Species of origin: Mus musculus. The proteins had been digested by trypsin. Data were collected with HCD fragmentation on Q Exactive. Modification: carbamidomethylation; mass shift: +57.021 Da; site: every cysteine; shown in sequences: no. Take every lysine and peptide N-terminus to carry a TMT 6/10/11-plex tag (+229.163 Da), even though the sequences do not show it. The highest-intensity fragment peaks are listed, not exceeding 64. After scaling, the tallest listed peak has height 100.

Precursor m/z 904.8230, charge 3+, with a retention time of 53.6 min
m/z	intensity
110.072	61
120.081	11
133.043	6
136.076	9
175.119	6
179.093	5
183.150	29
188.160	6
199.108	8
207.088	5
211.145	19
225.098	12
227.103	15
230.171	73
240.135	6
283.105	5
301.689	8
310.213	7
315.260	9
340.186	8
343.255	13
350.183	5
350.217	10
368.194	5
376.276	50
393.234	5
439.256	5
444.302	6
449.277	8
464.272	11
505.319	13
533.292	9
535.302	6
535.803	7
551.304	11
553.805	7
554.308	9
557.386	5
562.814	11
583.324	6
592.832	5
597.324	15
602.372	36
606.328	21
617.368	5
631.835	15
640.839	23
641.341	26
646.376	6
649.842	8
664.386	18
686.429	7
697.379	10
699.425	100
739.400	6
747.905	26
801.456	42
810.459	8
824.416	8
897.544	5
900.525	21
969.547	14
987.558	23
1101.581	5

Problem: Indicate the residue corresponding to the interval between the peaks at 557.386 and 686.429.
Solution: The gap amounts to 129.043; the matching residue is glutamate (E) at residue mass 129.043.

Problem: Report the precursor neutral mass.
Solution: 2711.447 Da. Working: subtract the proton mass 1.00728 from the m/z, then multiply by 3.

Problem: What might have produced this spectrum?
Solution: LTLEDVSHSSLTVSWEPPEK 99%

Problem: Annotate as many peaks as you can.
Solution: Imm-H (110.072); EP-28 internal (199.108); SH-18 internal (207.088); SH internal (225.098); EP internal (227.103); cleaved tag (230.171); y3^2 (301.689); a1 (315.260); b1 (343.255); y4^2 (350.217); y1 (376.276); b2 (444.302); y2 (505.319); b8-18^2 (553.805); b8-18^2 isotope (554.308); b3 (557.386); b8^2 (562.814); b9-18^2 (597.324); y3 (602.372); b9^2 (606.328); b10-18^2 (640.839); b10-18^2 isotope (641.341); b10^2 (649.842); b4 (686.429); b11-18^2 (697.379); y4 (699.425); b12-18^2 (747.905); b5 (801.456); y5-18 (810.459); b6 (900.525); b7-18 (969.547); b7 (987.558); y7 (1101.581)